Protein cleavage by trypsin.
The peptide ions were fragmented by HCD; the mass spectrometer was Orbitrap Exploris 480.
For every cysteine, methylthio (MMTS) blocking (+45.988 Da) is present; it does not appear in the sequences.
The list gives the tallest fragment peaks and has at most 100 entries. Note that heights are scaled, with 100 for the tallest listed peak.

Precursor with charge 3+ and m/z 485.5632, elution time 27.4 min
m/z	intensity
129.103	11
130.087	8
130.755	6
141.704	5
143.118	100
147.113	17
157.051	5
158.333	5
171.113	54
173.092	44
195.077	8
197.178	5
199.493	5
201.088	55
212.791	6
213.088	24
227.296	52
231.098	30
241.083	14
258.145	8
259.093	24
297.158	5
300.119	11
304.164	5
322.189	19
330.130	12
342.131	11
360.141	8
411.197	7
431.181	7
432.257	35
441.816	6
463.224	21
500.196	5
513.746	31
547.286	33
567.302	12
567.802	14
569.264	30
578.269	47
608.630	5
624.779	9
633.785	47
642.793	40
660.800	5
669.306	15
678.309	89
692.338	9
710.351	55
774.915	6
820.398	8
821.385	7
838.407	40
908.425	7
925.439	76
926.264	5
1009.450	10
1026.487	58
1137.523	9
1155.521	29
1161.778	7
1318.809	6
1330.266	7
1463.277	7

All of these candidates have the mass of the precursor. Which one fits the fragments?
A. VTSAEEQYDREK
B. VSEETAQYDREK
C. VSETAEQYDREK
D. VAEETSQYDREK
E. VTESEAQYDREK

Option D.

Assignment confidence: 0.99
Fragment annotation: 143.118: a2, 678.309: y11 2+, 925.439: y7, 1026.487: y8, 710.351: y5, 201.088: internal-AE, 171.113: b2, 633.785: y10-H2O 2+, 578.269: y9 2+, 173.092: internal-AE-CO, 838.407: y6, 642.793: y10 2+, 432.257: y3, 547.286: y4, 513.746: y8 2+, 231.098: internal-ET, 569.264: y9-H2O 2+, 1155.521: y9, 259.093: internal-EE, 213.088: internal-ET-H2O, 463.224: y7 2+, 147.113: y1, 669.306: y11-H2O 2+, 241.083: internal-EE-H2O, 330.130: internal-AEE, 129.103: y1-H2O, 342.131: internal-EET-H2O, 692.338: y5-H2O, 1137.523: y9-H2O, 360.141: internal-EET, 258.145: y2-H2O, 820.398: y6-H2O, 130.087: y1-NH3, 821.385: y6-NH3, 411.197: y6-NH3 2+, 431.181: internal-AEET